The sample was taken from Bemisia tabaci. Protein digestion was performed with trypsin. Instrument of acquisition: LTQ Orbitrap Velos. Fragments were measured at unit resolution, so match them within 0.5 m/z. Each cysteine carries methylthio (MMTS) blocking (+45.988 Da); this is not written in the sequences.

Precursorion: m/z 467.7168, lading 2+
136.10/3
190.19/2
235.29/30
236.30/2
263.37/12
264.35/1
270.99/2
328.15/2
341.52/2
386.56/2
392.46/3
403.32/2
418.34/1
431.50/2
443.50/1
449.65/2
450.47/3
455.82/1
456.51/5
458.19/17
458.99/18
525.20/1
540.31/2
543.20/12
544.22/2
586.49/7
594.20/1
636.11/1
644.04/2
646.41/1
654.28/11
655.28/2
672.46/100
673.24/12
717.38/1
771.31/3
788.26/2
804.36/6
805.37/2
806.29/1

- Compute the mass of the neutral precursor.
  With 1.00728 as the proton mass, (m/z − 1.00728) × 2 = 933.419 Da.

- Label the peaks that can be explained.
  672.46 is y6, 235.29 is a2, 458.99 is precursor-18(2+), 543.20 is y5, 263.37 is b2, 654.28 is y6-18, 456.51 is y4, 392.46 is b3, 386.56 is y7(2+), 655.28 is y6-18 13C, 544.22 is y5 13C, 341.52 is y3

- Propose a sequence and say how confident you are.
  #1 YVESDGHK (prob. 99%)

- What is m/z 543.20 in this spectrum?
  The ion y5 gives the peak at m/z 543.20; it corresponds to the last 5 residues (SDGHK), charge 1+.

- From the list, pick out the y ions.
  y3, y4, y5, y6 and y7.